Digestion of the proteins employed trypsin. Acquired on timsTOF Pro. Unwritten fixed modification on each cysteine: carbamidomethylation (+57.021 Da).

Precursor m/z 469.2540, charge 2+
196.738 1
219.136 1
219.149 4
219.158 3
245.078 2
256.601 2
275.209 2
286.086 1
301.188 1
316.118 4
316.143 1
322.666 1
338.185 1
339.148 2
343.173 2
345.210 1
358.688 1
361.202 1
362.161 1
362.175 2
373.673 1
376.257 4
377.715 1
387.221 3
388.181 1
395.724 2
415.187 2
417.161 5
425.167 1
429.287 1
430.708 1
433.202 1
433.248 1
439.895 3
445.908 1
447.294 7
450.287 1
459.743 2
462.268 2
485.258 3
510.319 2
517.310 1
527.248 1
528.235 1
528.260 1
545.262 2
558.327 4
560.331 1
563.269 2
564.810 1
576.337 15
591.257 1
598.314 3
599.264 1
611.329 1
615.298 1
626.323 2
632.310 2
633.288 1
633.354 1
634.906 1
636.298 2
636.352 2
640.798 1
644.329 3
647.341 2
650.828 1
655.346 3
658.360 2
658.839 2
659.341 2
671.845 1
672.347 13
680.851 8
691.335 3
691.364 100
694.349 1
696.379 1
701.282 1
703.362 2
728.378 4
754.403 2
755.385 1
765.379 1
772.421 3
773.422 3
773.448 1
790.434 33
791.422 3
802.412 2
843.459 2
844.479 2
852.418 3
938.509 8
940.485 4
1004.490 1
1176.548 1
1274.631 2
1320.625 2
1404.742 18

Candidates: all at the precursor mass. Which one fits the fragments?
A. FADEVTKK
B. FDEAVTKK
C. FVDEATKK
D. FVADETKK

Answer: C
Matched b and y ion counts: 4 for A, 4 for B, 8 for C and 6 for D.

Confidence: 99%
Peak annotations: 691.36 = y6, 790.43 = y7, 576.34 = y5, 447.29 = y4, 417.16 = internal DEAT, 316.12 = internal DEA, 558.33 = y5-H2O, 219.15 = a2, 376.26 = y3, 773.42 = y7-H2O iso1, 772.42 = y7-H2O, 275.21 = y2, 245.08 = internal DE, 415.19 = internal VDEA, 362.18 = b3, 395.72 = y7(2+), 429.29 = y4-H2O, 301.19 = internal ATK